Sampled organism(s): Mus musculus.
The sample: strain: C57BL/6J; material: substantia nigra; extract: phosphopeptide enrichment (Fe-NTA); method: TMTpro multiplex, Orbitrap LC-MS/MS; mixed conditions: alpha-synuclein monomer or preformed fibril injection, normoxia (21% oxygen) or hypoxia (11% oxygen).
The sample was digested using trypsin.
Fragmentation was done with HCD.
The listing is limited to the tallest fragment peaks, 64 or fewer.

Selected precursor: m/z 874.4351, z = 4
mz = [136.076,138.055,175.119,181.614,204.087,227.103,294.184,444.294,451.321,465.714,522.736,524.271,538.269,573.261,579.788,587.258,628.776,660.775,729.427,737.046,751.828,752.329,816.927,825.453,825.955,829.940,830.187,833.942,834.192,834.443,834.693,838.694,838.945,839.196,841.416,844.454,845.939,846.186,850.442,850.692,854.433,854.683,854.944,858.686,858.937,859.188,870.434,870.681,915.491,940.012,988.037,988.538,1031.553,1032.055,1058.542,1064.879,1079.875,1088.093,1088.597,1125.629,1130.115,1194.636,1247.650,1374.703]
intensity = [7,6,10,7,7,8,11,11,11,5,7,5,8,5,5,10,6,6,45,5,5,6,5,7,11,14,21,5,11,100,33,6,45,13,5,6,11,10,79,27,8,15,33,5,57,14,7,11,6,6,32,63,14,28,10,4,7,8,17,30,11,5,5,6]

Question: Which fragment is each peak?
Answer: y1 (175.119); y4 (444.294); y7 (729.427); y8 (844.454); y9 (915.491); y11 (1125.629); y16 2+ (825.453); y19 2+ (988.037); y20 2+ (1031.553); y21 2+ (1088.093); b5 2+ (465.714); b6 2+ (522.736); b7 2+ (587.258); b8 2+ (660.775); b3-H3PO4 2+ (294.184); b7-H3PO4 2+ (538.269); b10-H2O 2+ (751.828); b10-H2O 2+ iso1 (752.329); y16 2+ iso1 (825.955); y19 2+ iso1 (988.538); y20 2+ iso1 (1032.055); y21 2+ iso1 (1088.597)

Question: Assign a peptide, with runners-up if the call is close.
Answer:
1) (tmtpro)-RGS(ph)MNNEM(ox)LSPEVGPVRDPLADGVEVLGR	99%

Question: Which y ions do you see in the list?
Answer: y1, y4, y7, y8, y9, y11, y16, y19, y20 and y21.

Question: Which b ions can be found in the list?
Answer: b5, b6, b7 and b8.

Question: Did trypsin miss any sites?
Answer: Uncut after R1 and R17; total 2.

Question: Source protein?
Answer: Membrane-associated phosphatidylinositol transfer protein 1 (Pitpnm1, O35954), residues 591 to 619.